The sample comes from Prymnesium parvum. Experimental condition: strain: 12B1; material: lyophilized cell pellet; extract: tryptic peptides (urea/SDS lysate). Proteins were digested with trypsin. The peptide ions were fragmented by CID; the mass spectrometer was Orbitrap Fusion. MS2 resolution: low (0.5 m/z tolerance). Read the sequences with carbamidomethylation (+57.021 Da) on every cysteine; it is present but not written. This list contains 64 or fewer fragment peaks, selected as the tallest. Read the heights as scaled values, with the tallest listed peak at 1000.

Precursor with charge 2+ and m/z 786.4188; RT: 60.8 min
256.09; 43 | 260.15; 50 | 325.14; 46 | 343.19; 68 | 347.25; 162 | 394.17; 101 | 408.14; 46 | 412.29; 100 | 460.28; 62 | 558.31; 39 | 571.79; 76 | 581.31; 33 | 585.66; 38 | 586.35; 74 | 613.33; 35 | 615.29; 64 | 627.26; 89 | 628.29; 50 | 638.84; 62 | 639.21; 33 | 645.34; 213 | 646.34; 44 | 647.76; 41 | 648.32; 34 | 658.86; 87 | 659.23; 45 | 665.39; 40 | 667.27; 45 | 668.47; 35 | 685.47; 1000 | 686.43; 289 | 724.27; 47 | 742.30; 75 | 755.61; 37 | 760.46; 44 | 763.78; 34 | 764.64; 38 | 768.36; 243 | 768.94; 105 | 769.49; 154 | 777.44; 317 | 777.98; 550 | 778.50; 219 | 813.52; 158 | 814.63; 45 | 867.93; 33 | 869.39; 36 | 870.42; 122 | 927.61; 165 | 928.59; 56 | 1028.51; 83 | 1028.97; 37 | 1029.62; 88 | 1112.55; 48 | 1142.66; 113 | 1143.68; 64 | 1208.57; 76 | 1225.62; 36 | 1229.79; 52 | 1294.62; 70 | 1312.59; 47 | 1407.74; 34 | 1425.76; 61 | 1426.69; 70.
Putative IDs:
- [Formyl]-LNSSNTNKPQLSIK (prob. 85%)
Modified residues: formylation on the N-terminus; Calculated mass: 1570.8315 Da; Mass error: -5.4 ppm; Intensity explained: 60%; Backbone bonds with an ion: 11 of 13; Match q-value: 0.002; Source protein: Large ribosomal subunit protein uL15/eL18 domain-containing protein (AB1Y20_005799, A0AB34J2N5); Residues: 54-67; Measured neutral mass: 1570.823 Da
Peak annotations:
260.15  y2
347.25  y3
460.28  y4
685.47  y6
813.52  y7
927.61  y8
1028.51  y9
1142.66  y10
1229.79  y11
658.86  y12++
256.09  b2
343.19  b3
645.34  b6
1112.55  b10
1225.62  b11
1312.59  b12
1425.76  b13
325.14  b3-H2O
412.29  b4-H2O
627.26  b6-H2O
742.30  b7-NH3
869.39  b8-H2O
870.42  b8-NH3
1208.57  b11-NH3
1294.62  b12-H2O
1407.74  b13-H2O
777.44  p-H2O++
646.34  b6 isotope
686.43  y6 isotope
814.63  y7 isotope
928.59  y8 isotope
1143.68  y10 isotope